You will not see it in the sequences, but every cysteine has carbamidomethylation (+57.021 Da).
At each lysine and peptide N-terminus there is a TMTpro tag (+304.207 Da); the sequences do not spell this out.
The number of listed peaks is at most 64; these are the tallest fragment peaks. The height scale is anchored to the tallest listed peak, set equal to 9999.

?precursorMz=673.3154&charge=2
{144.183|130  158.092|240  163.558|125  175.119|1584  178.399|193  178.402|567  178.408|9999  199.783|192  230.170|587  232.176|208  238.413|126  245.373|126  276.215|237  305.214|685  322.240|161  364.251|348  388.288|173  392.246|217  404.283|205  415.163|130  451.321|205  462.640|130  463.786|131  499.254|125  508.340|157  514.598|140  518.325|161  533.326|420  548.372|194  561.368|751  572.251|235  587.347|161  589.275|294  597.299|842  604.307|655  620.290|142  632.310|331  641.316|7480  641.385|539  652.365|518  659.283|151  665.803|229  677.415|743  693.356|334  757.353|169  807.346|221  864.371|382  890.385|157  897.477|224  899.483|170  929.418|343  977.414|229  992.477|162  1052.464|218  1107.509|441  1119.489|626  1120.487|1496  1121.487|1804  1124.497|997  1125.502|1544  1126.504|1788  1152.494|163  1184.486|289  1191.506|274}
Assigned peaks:
175.119 → y1+ +R
589.275 → y5+
807.346 → y7+ +MS
392.246 → b1+ +S
757.353 → b4+ +M(+15.99)MS
158.092 → y1-NH3+
572.251 → y5-NH3+
659.283 → y6-NH3+
890.385 → y8-CH4SO+
693.356 → b4-CH4SO+
1107.509 → b8-CH4SO+
364.251 → a1+
641.316 → precursor-CH4SO++
305.214 → whole tag
Top hit: SM(+15.99)MSPMADR (80%) or SMM(+15.99)SPMADR (5%)
The peaks do not settle the modification site.
Neutral mass: 1344.616 Da

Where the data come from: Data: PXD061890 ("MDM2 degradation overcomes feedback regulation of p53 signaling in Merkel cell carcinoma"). Origin (species): Homo sapiens. Peptides were produced with trypsin as the protease. Data were collected with HCD fragmentation on Orbitrap Fusion Lumos.